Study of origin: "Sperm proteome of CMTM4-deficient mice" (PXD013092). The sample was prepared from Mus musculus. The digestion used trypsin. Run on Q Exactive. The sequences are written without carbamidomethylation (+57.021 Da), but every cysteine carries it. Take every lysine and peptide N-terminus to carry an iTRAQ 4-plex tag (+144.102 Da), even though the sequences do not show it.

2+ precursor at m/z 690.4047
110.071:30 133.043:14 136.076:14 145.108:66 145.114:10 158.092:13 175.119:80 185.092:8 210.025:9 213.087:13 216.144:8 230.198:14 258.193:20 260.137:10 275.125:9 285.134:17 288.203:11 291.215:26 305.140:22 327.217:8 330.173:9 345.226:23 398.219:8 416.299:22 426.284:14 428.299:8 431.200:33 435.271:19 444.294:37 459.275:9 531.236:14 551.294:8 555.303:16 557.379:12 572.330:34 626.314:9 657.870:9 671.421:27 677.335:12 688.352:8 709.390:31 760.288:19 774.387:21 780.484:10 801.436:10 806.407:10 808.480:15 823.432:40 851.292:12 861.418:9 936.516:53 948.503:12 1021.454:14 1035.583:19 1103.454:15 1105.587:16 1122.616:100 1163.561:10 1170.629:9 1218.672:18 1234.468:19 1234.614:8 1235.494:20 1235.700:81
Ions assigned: {"y1 +R": 175.119, "y2 +I": 288.203, "y3 +F": 435.271, "y4 +H": 572.330, "y5 +H": 709.390, "y6 +N": 823.432, "y7 +L": 936.516, "y8 +V": 1035.583, "y9 +S": 1122.616, "b1 +L": 258.193, "b2 +S": 345.226, "b3 +V": 444.294, "b4 +L": 557.379, "b5 +N": 671.421, "b6 +H": 808.480, "y1-NH3": 158.092, "y4-NH3": 555.303, "y6-NH3": 806.407, "y9-NH3": 1105.587, "b2-H2O": 327.217, "b3-H2O": 426.284, "a1": 230.198, "a3": 416.299, "a6": 780.484, "int(HH)": 275.125, "int(HF)": 285.134, "int(HFI)": 398.219, "imm. H": 110.071, "whole tag": 145.108}
Sequence: LSVLNHHFIR (99%)
Mass error: -0.5 ppm
Share of listed intensity explained: 59%
Bonds covered: 9 of 9
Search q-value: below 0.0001
Neutral mass: 1378.795 Da
Residues the ladder does not order: none